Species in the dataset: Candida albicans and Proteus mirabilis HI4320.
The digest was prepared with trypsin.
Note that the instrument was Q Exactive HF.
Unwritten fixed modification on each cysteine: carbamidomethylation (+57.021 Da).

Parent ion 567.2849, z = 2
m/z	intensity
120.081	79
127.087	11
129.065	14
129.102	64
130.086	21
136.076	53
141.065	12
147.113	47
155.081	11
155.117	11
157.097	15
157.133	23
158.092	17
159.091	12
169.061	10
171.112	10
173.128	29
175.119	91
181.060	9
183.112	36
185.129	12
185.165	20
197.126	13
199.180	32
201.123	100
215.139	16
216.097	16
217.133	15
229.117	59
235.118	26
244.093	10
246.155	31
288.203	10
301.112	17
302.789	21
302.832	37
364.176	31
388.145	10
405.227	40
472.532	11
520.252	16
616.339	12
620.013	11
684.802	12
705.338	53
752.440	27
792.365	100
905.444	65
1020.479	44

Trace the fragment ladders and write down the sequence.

Charge 2+ and m/z 567.2849 put the neutral mass of the precursor at 1132.555 Da.

y ions read from the C-terminal end; the starting point is water plus a proton (19.018):
y1 175.119: +156.101 = R
y3 405.227: +230.108 = a gap that fits E + T, or M + V (order open)
y4 520.252: +115.025 = D
y6 705.338: +185.086 = a gap that fits A + N, or G + Q (order open)
y7 792.365: +87.027 = S
y8 905.444: +113.079 = L/I
y9 1020.479: +115.035 = D
How far from the last y ion to MH+? 113.08 = L/I

What the steps support is LDLS[gap 185.086]D[gap 230.108]R; they leave the rest open. Mass does not tell L from I, so L stands for either.

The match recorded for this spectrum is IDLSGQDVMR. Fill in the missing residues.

GQ weighs 185.080, for the gap of 185.086.
VM weighs 230.109, for the gap of 230.108.
The whole peptide comes to 1132.555 Da, against 1132.555 measured.

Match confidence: very high, 99%
Peaks accounted for:
158.092 → y1-NH3
175.119 → y1
201.123 → a2
216.097 → internal QD-CO
229.117 → b2
244.093 → internal QD
301.112 → internal GQD
388.145 → internal SGQD
405.227 → y3
520.252 → y4
705.338 → y6
792.365 → y7
905.444 → y8
1020.479 → y9